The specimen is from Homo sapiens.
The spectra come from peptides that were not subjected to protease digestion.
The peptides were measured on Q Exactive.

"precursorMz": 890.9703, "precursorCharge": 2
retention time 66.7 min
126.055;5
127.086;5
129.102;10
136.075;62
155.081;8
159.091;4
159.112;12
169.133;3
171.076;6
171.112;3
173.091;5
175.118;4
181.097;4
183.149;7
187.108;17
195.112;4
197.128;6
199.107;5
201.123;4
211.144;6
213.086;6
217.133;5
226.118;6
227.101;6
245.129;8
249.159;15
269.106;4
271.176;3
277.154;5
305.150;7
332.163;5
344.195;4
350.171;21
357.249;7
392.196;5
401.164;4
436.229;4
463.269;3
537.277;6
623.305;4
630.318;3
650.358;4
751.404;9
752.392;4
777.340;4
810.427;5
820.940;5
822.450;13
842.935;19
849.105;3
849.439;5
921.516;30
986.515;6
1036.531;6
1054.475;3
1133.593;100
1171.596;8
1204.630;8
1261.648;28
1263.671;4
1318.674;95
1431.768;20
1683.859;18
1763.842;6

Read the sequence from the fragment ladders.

The precursor sits at m/z 890.9703 with charge 2+, so the neutral mass is 1779.926 Da.

Start at 19.018 (water plus a proton) and follow the y series from the C-terminus:
y? 436.229: +417.211 = unidentified residues
y? 537.277: +101.048 = T
y? 650.358: +113.081 = L/I
y? 751.404: +101.046 = T
y? 822.450: +71.046 = A
y? 921.516: +99.066 = V
y? 1036.531: +115.015 = D
y? 1133.593: +97.062 = P
y? 1204.630: +71.037 = A
y? 1261.648: +57.018 = G
y? 1318.674: +57.026 = G
y? 1431.768: +113.094 = L/I
Step from the last y ion to MH+: 349.17 = unidentified residues

Start at 1.007 (a proton) and follow the b series from the N-terminus:
b2 187.108: +186.101 = possibly S + V (order not shown)
b3 350.171: +163.063 = Y

That gives [gap 186.101]YLGGAPDVATLT[gap 417.211]; these steps do not settle the rest. I and L are not distinguished.

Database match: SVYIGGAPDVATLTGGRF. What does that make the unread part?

186.101 Da is SV, whose residues add up to 186.100.
417.211 Da is GGRF, whose residues add up to 417.212.
The peptide's calculated mass is 1779.916 Da.

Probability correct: 0.90
Fragment matches:
y4+	436.229
y5+ +T	537.277
y6+ +L	650.358
y7+ +T	751.404
y8+ +A	822.450
y9+ +V	921.516
y10+ +D	1036.531
y11+ +P	1133.593
y12+ +A	1204.630
y13+ +G	1261.648
y14+ +G	1318.674
y15+ +I	1431.768
b2+ +SV	187.108
b3+ +Y	350.171
b3-H2O+	332.163
b7-H2O+	630.318
a2+	159.112
internal AT-H2O	155.081
internal IG	171.112
internal AT	173.091
internal PD	213.086
internal GAP	226.118
internal YI-CO	249.159
internal YI	277.154
Y immonium	136.075